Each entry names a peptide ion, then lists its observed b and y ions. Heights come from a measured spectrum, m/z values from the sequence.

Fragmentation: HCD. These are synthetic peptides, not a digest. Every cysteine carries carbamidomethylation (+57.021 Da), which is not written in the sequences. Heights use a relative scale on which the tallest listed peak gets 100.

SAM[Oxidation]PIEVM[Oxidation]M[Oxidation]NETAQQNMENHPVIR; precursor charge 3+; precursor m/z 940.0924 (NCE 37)
```
{484.324, 100} "y_4";
{1109.552, 25} "y_9";
{621.383, 23} "y_5";
{735.426, 22} "y_6";
{175.119, 20} "y_1";
{864.469, 20} "y_7";
{306.112, 19} "b_3";
{1237.611, 19} "y_10";
{1365.669, 18} "y_11";
{1436.706, 16} "y_12";
{159.076, 14} "b_2";
{995.509, 13} "y_8";
{1537.754, 13} "y_13";
{288.203, 12} "y_2";
{1666.797, 5} "y_14";
{403.165, 4} "b_4"
```

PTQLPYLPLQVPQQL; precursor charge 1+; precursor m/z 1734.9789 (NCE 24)
```
{1250.714, 100} "b_11";
{922.536, 75} "y_8";
{813.451, 33} "b_7";
{1295.736, 22} "y_11";
{485.272, 18} "y_4";
{1151.646, 13} "b_10";
{1023.587, 12} "b_9";
{1035.620, 9} "y_9";
{584.340, 5} "y_5";
{440.250, 4} "b_4";
{712.399, 4} "y_6";
{1603.884, 4} "b_14";
{700.366, 3} "b_6";
{1408.820, 3} "y_12";
{910.503, 2} "b_8"
```

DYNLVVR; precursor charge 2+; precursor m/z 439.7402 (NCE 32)
```
{600.383, 100} "y_5";
{373.256, 40} "y_3";
{486.340, 39} "y_4";
{274.187, 24} "y_2";
{175.119, 22} "y_1";
{279.098, 15} "b_2";
{393.140, 9} "b_3";
{506.225, 1} "b_4";
{763.446, 1} "y_6"
```